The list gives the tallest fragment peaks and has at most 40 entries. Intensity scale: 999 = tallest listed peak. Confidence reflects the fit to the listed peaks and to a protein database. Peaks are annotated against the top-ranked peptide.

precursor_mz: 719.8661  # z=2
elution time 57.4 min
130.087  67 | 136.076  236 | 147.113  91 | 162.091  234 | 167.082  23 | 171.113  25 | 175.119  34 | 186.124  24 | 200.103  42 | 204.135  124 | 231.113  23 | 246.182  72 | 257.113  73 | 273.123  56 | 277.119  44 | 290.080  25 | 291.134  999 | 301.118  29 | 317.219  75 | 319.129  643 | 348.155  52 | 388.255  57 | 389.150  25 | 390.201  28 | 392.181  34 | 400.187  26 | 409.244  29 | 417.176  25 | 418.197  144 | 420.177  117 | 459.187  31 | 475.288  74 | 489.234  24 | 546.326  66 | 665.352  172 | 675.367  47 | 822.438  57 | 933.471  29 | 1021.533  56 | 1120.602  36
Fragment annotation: a2 at 291.134; b2 at 319.129; imm. Y at 136.076; b3 at 418.197; y2 at 204.135; y1 at 147.113; y3 at 317.219; y5 at 475.288; y1-NH3 at 130.087; y6 at 546.326; y4 at 388.255; y8 at 822.438; y10 at 1021.533; internal FEA at 348.155; y7 at 675.367; internal FE at 277.119; internal AQ at 200.103; y11 at 1120.602; y9-NH3 at 933.471; b2-H2O at 301.118; a3 at 390.201; b3-H2O at 400.187; internal VA at 171.113; b4 at 489.234; y2-H2O at 186.124
Best candidate: (+26.02)-EYVAQFEASALGK [probable]
Modifications: an acetaldehyde adduct on the N-terminus
Calculated monoisotopic mass: 1437.7140 Da
Explained intensity: 76%
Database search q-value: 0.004
Species: Equus caballus
Residues the ladder does not order: E1-Y2

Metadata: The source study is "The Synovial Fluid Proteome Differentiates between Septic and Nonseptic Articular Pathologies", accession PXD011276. In terms of species, the sample is from Equus caballus. Sample details: material: synovial fluid; health: osteochondrosis; extract: ProteoMiner low-abundance protein enrichment, on-bead tryptic digest. For digestion, trypsin was used. Spectra were acquired on Q Exactive.